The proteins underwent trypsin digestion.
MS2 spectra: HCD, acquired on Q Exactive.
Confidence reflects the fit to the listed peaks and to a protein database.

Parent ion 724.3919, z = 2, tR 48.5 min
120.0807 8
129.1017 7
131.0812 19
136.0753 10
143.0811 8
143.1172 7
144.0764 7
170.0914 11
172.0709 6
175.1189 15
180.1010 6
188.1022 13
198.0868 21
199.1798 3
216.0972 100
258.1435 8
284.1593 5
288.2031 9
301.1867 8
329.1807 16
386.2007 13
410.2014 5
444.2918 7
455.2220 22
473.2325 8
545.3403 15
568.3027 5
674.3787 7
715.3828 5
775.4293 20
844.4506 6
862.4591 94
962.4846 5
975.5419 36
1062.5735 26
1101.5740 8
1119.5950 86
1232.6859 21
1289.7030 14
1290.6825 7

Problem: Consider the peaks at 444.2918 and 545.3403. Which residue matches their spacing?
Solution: Difference 101.0485, in line with threonine (T) (residue mass 101.0477).

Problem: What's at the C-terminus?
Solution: Arginine (R).

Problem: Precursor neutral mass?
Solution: 1446.769 Da, calculated as (m/z − 1.00728) × 2.

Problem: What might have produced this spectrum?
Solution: (cam)-TGLGSISTETGVLR (good, 90%)

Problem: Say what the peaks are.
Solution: a1 at 131.0812, y1 at 175.1189, a2 at 188.1022, b2-H2O at 198.0868, b2 at 216.0972, internal-LGS at 258.1435, y2 at 288.2031, a3 at 301.1867, b3 at 329.1807, b4 at 386.2007, y4 at 444.2918, b5-H2O at 455.2220, b5 at 473.2325, y5 at 545.3403, b6-H2O at 568.3027, y6 at 674.3787, prec-H2O 2+ at 715.3828, y7 at 775.4293, y8-H2O at 844.4506, y8 at 862.4591, y9 at 975.5419, y10 at 1062.5735, y11-H2O at 1101.5740, y11 at 1119.5950, y12 at 1232.6859, y13 at 1289.7030

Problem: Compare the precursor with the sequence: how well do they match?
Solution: Using the theoretical m/z of 724.3912, one obtains an error of +1.0 ppm.

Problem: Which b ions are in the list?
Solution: b2, b3, b4 and b5.

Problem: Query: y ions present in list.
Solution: y1, y2, y4, y5, y6, y7, y8, y9, y10, y11, y12 and y13.